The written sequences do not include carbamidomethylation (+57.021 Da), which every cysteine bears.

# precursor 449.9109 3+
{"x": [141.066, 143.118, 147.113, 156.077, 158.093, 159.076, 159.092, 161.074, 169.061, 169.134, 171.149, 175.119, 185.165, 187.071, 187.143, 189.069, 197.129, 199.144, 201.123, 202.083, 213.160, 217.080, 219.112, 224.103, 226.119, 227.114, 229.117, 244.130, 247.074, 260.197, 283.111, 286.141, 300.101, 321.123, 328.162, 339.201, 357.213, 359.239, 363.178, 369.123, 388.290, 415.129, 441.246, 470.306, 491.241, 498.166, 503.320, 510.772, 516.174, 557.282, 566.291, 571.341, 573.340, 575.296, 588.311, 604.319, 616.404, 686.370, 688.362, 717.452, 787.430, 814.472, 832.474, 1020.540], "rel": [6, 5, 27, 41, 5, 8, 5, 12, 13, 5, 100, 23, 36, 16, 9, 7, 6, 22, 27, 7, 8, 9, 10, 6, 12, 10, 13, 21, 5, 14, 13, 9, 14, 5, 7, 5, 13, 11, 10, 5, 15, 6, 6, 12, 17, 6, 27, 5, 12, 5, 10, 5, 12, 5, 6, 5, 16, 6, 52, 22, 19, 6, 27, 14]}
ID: VVEGMDTIDKIK
Confidence: 0.99
Lower-ranked matches: n/a
Share of listed intensity explained: 37% | Observed mass: 1346.711 Da | Stretches of unproven order: G4-M5
What each peak is: {"y1": 147.11, "y2": 260.20, "y3": 388.29, "y4": 503.32, "y5": 616.40, "y6": 717.45, "y7": 832.47, "y9": 1020.54, "y9++": 510.77, "y10++": 575.30, "b2": 199.14, "y7-H2O": 814.47, "y10-H2O++": 566.29, "a2": 171.15, "int. VEG": 286.14, "int. IDK": 357.21}

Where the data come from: Sample from Cupriavidus metallidurans CH34. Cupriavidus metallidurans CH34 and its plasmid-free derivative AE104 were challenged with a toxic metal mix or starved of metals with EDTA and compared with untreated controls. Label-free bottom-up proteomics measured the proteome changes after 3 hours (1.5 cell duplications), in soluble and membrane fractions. Sample conditions: medium: Tris-buffered mineral salt medium with sodium gluconate. The proteins underwent trypsin digestion. These are HCD spectra acquired on Orbitrap Exploris 480.